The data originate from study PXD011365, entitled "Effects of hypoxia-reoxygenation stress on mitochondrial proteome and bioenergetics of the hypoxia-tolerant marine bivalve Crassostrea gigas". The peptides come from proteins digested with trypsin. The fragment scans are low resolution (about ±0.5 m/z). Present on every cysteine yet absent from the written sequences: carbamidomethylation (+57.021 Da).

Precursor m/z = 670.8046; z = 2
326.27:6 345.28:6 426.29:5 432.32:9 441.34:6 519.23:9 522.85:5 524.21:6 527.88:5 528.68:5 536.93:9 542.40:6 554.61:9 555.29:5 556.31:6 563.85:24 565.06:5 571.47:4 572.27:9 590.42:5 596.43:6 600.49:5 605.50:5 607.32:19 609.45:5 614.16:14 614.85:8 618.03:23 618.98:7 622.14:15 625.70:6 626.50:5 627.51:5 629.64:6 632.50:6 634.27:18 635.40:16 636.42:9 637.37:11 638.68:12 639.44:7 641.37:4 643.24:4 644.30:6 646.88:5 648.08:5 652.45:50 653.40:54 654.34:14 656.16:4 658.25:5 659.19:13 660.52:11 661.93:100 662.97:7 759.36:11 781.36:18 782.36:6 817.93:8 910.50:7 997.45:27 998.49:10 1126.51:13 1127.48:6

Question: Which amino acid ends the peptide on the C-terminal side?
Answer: R = arginine.

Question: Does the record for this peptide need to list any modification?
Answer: Yes. Mods: oxidation on M6.

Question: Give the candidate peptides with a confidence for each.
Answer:
1. LTESEM[Oxidation]DSSGIR	confident

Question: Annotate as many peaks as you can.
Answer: 345.28 y3, 432.32 y4, 519.23 y5, 634.27 y6, 781.36 y7, 910.50 y8, 997.45 y9, 1126.51 y10, 563.85 y10²⁺, 326.27 b3-H2O, 542.40 b5-H2O, 661.93 precursor-H2O²⁺, 782.36 y7 13C, 998.49 y9 13C, 1127.48 y10 13C